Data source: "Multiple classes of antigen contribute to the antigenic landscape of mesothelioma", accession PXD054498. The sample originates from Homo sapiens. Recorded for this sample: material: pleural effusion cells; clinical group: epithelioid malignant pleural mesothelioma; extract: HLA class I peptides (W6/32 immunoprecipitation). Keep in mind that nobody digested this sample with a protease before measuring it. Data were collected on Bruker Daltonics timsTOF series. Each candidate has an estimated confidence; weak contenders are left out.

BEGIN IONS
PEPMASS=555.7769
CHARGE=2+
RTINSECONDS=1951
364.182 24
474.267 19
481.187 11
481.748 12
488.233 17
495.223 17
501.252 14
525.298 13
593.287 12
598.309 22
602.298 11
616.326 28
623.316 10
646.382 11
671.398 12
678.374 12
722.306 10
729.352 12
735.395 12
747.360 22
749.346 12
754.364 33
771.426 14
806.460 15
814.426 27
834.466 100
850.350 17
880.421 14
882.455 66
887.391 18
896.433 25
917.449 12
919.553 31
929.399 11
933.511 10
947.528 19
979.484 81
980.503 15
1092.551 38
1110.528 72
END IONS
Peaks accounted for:
y3 364.18
y8-NH3²⁺ 481.75
b4 488.23
y4 495.22
b5-H2O 598.31
b5 616.33
y5 623.32
b6-H2O 729.35
b6 747.36
y6 754.36
y7 882.46
y8 979.48
y8 13C 980.50
precursor 1110.53
Candidates: {"MPKMKMPTF": "almost certain"}
Modified residues: none
Formula: C50H83N11O11S3
Matched intensity: 46%
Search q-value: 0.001
Organism: Homo sapiens
Residues whose order the peaks leave open: P7-F9